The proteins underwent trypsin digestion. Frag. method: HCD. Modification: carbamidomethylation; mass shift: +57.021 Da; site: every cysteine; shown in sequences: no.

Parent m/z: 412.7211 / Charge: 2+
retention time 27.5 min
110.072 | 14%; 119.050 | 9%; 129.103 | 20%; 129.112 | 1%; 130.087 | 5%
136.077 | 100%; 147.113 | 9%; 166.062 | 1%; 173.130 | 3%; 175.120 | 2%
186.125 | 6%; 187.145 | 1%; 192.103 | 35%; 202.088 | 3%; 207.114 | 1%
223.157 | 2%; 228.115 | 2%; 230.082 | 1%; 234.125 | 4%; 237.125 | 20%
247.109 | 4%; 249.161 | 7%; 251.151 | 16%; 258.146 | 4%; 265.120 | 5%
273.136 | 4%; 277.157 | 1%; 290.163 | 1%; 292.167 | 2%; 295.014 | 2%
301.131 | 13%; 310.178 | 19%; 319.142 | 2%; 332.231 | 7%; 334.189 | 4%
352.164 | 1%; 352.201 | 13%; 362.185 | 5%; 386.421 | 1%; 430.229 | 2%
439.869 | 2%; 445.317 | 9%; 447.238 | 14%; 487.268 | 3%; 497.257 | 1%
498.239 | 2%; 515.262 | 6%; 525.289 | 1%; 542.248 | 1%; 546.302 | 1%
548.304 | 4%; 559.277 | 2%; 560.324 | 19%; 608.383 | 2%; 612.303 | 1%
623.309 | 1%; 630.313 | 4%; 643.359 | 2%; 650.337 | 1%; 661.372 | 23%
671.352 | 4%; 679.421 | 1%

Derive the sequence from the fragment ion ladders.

The neutral mass is 823.428 Da for the 2+ precursor at m/z 412.7211.

Series: y; read from: C-terminus; start: water plus a proton (19.018):
y1 147.113: +128.095 = K
y2 310.178: +163.065 = Y
y3 447.238: +137.060 = H
y4 560.324: +113.086 = L/I
y5 661.372: +101.048 = T
Beyond the last y ion, up to the whole peptide (MH+): 163.06 = Y

b series (read from the N-terminus; start 1.007, a proton):
b2 265.120: +264.113 = a gap that could be T + Y
b4 515.262: +250.142 = a gap that could be H + L/I
Difference between MH+ less water and the last b ion: 291.16 = a gap that could be K + Y

The peptide in the match is YTLHYK, at 823.423 Da by calculation. Note that the steps do not separate L from I.

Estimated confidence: 99%
Matched peaks: 110.072 [imm. H], 129.103 [y1-H2O], 130.087 [y1-NH3], 136.077 [imm. Y], 147.113 [y1], 223.157 [LH-CO internal], 237.125 [a2], 247.109 [b2-H2O], 251.151 [LH internal], 265.120 [b2], 273.136 [HY-CO internal], 292.167 [y2-H2O], 301.131 [HY internal], 310.178 [y2], 334.189 [TLH-H2O internal], 352.201 [TLH internal], 447.238 [y3], 487.268 [a4], 497.257 [b4-H2O], 515.262 [b4], 560.324 [y4], 643.359 [y5-H2O], 661.372 [y5]